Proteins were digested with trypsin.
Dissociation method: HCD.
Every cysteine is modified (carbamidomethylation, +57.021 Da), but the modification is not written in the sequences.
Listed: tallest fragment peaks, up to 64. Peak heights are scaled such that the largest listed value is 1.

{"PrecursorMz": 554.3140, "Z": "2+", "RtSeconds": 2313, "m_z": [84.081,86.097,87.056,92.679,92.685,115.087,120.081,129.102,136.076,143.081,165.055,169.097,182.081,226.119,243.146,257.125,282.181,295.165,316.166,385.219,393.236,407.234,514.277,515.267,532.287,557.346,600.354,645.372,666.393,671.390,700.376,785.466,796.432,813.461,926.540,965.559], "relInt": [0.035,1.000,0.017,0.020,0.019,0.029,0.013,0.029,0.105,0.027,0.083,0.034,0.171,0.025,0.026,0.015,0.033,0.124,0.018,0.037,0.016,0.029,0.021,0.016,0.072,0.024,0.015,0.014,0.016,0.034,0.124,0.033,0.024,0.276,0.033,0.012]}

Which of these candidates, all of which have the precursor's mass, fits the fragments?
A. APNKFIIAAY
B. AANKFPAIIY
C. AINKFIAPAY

Option: B; peptide: AANKFPAIIY. Count the b and y ions that match: 4 for A, 10 for B and 2 for C.

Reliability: 99%
What each peak is:
immonium K-NH3	84.081
immonium L/I	86.097
immonium N	87.056
a2	115.087
immonium F	120.081
immonium Y	136.076
b2	143.081
int. PA	169.097
y1	182.081
int. NK	243.146
b3	257.125
int. PAI	282.181
y2	295.165
int. FPA	316.166
b4	385.219
b8(2+)	407.234
b5-H2O	514.277
b5	532.287
b7	700.376
a8	785.466
b8-NH3	796.432
b8	813.461
b9	926.540